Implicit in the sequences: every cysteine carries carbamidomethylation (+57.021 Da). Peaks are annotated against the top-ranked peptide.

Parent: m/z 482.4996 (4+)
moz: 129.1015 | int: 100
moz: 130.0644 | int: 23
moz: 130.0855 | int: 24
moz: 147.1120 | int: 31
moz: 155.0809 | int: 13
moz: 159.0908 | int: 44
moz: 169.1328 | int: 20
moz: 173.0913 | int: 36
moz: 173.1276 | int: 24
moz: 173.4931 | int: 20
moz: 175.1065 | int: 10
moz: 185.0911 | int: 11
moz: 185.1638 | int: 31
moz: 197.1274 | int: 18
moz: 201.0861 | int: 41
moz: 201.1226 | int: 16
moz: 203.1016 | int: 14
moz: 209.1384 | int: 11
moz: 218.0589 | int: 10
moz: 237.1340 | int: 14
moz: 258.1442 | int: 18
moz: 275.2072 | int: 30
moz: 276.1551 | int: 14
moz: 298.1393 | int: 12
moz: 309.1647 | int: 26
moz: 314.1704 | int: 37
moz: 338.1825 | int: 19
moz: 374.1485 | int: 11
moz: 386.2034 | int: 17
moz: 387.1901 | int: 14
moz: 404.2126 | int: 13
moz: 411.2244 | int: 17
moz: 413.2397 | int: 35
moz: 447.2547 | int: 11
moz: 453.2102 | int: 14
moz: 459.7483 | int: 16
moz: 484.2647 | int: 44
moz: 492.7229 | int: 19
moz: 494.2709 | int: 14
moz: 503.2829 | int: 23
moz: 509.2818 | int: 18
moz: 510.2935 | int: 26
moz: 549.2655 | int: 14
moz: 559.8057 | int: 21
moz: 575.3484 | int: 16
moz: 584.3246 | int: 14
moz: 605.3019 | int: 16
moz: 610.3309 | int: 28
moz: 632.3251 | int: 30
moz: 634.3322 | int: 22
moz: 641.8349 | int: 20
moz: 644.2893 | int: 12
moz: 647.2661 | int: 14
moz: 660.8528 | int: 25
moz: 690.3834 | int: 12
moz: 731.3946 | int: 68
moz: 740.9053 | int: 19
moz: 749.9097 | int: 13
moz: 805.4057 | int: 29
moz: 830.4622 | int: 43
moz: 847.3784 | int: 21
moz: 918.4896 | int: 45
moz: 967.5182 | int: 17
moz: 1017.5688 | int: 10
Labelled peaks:
* 129.1015 = y1-H2O
* 130.0855 = y1-NH3
* 147.1120 = y1
* 159.0908 = immonium W
* 258.1442 = y2-H2O
* 276.1551 = y2
* 338.1825 = internal SIH
* 386.2034 = y3-H2O
* 387.1901 = y3-NH3
* 404.2126 = y3
* 453.2102 = internal DSIH
* 484.2647 = y8 2+
* 503.2829 = y4
* 549.2655 = b9 2+
* 584.3246 = y10 2+
* 605.3019 = y15 3+
* 632.3251 = y5
* 641.8349 = y11 2+
* 731.3946 = y6
* 830.4622 = y7
* 847.3784 = b7
* 967.5182 = y8
Possible sequences:
- IKGCWDSIHVVEVQEK (very high)
Molecular formula: C85H135N23O26S; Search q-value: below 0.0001; Taxon: Mus musculus
Another precursor seems to contribute: AEIVPVTTTVLDDKGDKK/4 at m/z 483.02, with b2 201.0861, y2 275.2072, b3 314.1704, b4 413.2397, y4 447.2547, b5 510.2935, y5 575.3484, y6 690.3834, y7 805.4057, y8 918.4896

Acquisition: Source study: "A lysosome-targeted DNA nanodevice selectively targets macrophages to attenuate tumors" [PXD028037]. The biological source of the sample is Mus musculus. The digest was prepared with trypsin. The spectra come from Orbitrap Fusion Lumos, and fragmentation was by HCD.